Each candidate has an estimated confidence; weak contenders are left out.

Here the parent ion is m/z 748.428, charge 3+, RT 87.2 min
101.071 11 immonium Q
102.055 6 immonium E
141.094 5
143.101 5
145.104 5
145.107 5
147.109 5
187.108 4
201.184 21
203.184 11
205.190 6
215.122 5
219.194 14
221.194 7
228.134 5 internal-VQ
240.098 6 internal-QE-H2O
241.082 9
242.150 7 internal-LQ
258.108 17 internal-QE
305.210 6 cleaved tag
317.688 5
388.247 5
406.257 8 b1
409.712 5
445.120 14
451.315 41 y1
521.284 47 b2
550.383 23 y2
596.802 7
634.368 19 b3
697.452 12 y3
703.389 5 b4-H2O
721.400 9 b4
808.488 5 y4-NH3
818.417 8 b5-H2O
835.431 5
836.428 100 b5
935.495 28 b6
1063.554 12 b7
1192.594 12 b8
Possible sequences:
  [+304.2054]-TDLSDVQELLQFVK[+304.2054] 99%
Molecular formula: C87[13C]14H167N23[15N]2O31
Calculated mass: 2242.2670 Da
Bonds covered: 11 of 13
Protein: Protein O-glucosyltransferase 1 (Poglut1, G3V9D0)
Residues: 316-329
Measured neutral mass: 2242.262 Da
Residues whose order the peaks leave open: L9-Q11

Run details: The sample material stems from Rattus rattus. The sample: material: INS-1E insulinoma cells; strain: INS-1E. The proteins were cleaved with trypsin. Mass spectrometer: LTQ Orbitrap Velos. Fragmentation method: HCD.